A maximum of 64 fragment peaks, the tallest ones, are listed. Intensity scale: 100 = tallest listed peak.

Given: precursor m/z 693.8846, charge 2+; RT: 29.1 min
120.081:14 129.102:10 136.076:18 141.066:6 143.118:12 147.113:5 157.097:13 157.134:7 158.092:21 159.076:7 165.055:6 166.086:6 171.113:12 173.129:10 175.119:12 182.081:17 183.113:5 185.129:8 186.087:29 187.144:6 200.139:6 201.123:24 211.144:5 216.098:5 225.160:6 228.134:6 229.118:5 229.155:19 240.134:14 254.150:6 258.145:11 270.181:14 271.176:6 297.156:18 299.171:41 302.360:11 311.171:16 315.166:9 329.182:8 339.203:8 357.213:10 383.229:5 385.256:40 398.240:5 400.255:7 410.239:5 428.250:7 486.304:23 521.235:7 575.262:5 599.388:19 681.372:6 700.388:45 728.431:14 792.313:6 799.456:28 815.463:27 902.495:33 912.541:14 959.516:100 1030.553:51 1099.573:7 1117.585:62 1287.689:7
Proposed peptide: VGLSAGSSELTPLR [firm, 99%]
Chemical formula: C59H103N17O21 | Theoretical neutral mass: 1385.7514 Da | Intensity explained: 62% | Bond coverage: 13 of 13 | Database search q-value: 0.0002 | Measured neutral mass: 1385.755 Da | Termini: one end was not made by the enzyme | Order taken from the database: none
Marked peaks: y1 (175.119), y3 (385.256), y4 (486.304), y5 (599.388), y6 (728.431), y7 (815.463), y8 (902.495), y9 (959.516), y10 (1030.553), y11 (1117.585), y13 (1287.689), b2 (157.097), b3 (270.181), b4 (357.213), b5 (428.250), b12 (1099.573), y1-NH3 (158.092), y2-NH3 (271.176), b4-H2O (339.203), b5-H2O (410.239), a2 (129.102), a5 (400.255), SA-H2O internal (141.066), GL-CO internal (143.118), SA internal (159.076), GL internal (171.113), LS-CO internal (173.129), LS-H2O internal (183.113), LS internal (201.123), PL internal (211.144), SAG internal (216.098), GLS-H2O internal (240.134), GLS internal (258.145), GLSA internal (329.182)

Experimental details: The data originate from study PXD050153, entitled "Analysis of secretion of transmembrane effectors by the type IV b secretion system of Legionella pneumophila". Material from Legionella pneumophila was analysed. Protease for the digest: trypsin. For these measurements the instrument was Q Exactive and fragmentation was done by HCD.